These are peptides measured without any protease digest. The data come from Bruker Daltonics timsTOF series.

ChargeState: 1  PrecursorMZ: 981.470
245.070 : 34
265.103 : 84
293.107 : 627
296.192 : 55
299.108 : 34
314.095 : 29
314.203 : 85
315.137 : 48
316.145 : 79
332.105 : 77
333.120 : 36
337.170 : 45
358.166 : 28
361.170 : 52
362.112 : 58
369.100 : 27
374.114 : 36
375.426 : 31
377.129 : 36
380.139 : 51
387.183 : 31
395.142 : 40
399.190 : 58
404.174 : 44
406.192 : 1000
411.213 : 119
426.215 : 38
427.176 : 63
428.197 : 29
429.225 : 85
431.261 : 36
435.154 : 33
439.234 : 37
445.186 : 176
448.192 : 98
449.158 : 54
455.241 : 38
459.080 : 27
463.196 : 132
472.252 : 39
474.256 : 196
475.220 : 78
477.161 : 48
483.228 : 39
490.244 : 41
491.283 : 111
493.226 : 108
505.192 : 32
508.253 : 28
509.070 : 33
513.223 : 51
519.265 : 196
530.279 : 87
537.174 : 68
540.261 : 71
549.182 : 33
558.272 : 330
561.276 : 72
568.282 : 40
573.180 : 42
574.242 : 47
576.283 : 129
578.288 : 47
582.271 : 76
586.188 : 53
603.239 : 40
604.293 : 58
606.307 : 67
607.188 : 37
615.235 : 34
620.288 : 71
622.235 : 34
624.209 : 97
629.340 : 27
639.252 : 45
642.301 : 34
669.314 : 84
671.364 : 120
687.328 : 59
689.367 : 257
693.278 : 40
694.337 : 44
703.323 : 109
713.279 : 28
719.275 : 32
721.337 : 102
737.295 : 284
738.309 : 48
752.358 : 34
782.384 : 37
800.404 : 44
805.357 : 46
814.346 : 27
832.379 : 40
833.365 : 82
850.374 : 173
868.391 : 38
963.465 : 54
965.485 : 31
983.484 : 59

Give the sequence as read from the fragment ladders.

The precursor is at m/z 981.470, its charge is 1+, and its neutral mass is 980.463 Da.

Reading from the C-terminal end, the y series starts at water plus a proton (19.018):
y? 463.196: +444.178 = a gap, left open
y? 576.283: +113.087 = L/I
y? 689.367: +113.084 = L/I
Remainder from the last y ion to MH+: 292.10 = a gap that could be E + Y

b ladder, starting at 1.007 for a proton, read from the N-terminus:
b2 293.107: +292.100 = a gap that could be E + Y
b3 406.192: +113.085 = L/I
b4 519.265: +113.073 = L/I
b5 606.307: +87.042 = S
b6 721.337: +115.030 = D
b7 850.374: +129.037 = E
Last b ion to whole peptide (MH+, less water): 113.09 = L/I

Putting the steps together: [292.100]LLSDEL. This is not a full sequence. Leu and Ile weigh the same, so both are written L.

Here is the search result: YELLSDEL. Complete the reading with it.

Gap 292.100 -> YE (292.106)
Total: 980.470 Da calculated, 980.463 Da from the precursor.

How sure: 99%
Fragment matches: 245.070 [internal-DE] | 293.107 [b(2)] | 296.192 [internal-LLS-18] | 314.095 [internal-SDE-18] | 314.203 [internal-LLS] | 316.145 [internal-LSD] | 332.105 [internal-SDE] | 406.192 [b(3)] | 429.225 [internal-LLSD] | 445.186 [y(4)-18] | 463.196 [y(4)] | 491.283 [a(4)] | 519.265 [b(4)] | 558.272 [y(5)-18] | 576.283 [y(5)] | 606.307 [b(5)] | 671.364 [y(6)-18] | 689.367 [y(6)] | 703.323 [b(6)-18] | 721.337 [b(6)] | 800.404 [y(7)-18] | 832.379 [b(7)-18] | 850.374 [b(7)] | 963.465 [precursor-18]